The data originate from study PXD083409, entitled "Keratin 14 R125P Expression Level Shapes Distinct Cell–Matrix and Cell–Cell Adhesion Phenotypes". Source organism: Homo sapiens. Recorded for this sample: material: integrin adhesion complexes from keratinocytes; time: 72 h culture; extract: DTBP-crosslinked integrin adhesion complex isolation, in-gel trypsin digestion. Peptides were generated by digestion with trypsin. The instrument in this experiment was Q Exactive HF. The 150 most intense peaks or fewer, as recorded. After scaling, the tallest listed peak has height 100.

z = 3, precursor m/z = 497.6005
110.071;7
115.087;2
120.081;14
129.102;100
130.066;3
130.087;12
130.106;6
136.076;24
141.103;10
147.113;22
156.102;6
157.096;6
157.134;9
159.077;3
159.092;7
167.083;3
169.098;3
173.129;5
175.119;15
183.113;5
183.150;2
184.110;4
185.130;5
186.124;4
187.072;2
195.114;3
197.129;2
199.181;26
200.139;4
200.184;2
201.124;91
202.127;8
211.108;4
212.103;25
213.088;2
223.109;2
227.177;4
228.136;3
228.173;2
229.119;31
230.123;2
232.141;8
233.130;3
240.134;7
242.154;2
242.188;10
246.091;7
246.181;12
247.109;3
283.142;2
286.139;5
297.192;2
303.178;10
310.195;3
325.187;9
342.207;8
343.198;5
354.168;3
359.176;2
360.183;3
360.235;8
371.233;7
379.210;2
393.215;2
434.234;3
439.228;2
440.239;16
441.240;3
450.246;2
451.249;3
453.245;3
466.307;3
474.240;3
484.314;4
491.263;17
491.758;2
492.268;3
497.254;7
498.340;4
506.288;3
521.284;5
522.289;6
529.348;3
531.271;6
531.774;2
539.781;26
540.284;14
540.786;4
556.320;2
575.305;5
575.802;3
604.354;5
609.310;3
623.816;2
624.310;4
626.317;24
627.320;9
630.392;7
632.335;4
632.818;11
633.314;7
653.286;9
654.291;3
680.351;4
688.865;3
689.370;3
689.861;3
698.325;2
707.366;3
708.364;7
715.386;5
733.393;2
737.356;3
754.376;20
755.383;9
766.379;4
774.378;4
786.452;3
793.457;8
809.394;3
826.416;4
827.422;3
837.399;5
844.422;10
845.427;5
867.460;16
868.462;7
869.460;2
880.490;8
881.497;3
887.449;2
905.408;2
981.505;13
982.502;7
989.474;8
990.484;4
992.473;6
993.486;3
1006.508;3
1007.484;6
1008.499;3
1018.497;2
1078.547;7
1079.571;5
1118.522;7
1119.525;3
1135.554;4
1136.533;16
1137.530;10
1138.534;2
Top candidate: DILAPNLQWHAGR (99%)
Precursor error: +0.5 ppm
Matched intensity: 36%
Backbone bonds with an ion: 11 of 12
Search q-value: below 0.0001
Taxon: Homo sapiens
Order not fixed by the main ion series: D1-I2
Fragment assignments: 110.071 = immonium H | 159.092 = immonium W | 175.119 = y1 | 201.124 = a2 | 202.127 = a2 13C | 211.108 = b2-H2O | 229.119 = b2 | 230.123 = b2 13C | 232.141 = y2 | 283.142 = int APN | 303.178 = y3 | 325.187 = int PNL | 342.207 = b3 | 434.234 = y7^2+ | 440.239 = y4 | 441.240 = y4 13C | 453.245 = int PNLQ | 531.271 = y9-NH3^2+ | 531.774 = y9-NH3^2+ 13C | 539.781 = y9^2+ | 540.284 = y9^2+ 13C | 540.786 = y9^2+ 13C2 | 575.305 = y10^2+ | 575.802 = y10^2+ 13C | 626.317 = y5 | 627.320 = y5 13C | 737.356 = y6-NH3 | 754.376 = y6 | 755.383 = y6 13C | 867.460 = y7 | 868.462 = y7 13C | 869.460 = y7 13C2 | 981.505 = y8 | 982.502 = y8 13C | 1078.547 = y9